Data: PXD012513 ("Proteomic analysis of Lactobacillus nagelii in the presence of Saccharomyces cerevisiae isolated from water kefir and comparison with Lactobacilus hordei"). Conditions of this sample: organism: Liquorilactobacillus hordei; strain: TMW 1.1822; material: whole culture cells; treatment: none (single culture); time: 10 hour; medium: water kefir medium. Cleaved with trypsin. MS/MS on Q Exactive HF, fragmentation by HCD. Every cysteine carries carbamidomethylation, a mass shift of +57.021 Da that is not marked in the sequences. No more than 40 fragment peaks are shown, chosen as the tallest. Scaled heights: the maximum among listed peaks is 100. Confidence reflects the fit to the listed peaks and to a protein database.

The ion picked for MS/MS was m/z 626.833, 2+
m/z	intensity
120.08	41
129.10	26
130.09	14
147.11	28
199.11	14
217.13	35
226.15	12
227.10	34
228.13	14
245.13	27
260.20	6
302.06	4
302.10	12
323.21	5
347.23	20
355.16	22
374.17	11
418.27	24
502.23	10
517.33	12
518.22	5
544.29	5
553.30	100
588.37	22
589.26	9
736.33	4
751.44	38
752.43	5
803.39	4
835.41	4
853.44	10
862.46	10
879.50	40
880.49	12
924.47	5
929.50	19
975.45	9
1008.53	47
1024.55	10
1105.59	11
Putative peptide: FPEQYAVASIK - 0.99
Matched intensity: 84% | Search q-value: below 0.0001 | Protein match: Glutamate ABC transporter substrate-binding protein (BSQ49_12320, A0A3Q8CYI4) | Organism: Liquorilactobacillus hordei
Matched peaks: y1 at 147.11, y2 at 260.20, y3 at 347.23, y4 at 418.27, y5 at 517.33, y6 at 588.37, y7 at 751.44, y8 at 879.50, y9 at 1008.53, y10 at 1105.59, y10^2+ at 553.30, b2 at 245.13, b3 at 374.17, b4 at 502.23, b6 at 736.33, y1-H2O at 129.10, y1-NH3 at 130.09, y8-NH3 at 862.46, y10-H2O^2+ at 544.29, b9-H2O at 975.45, a2 at 217.13, int PE-CO at 199.11, int PE at 227.10, int PEQ at 355.16, int PEQY at 518.22, int PEQYA at 589.26, immonium F at 120.08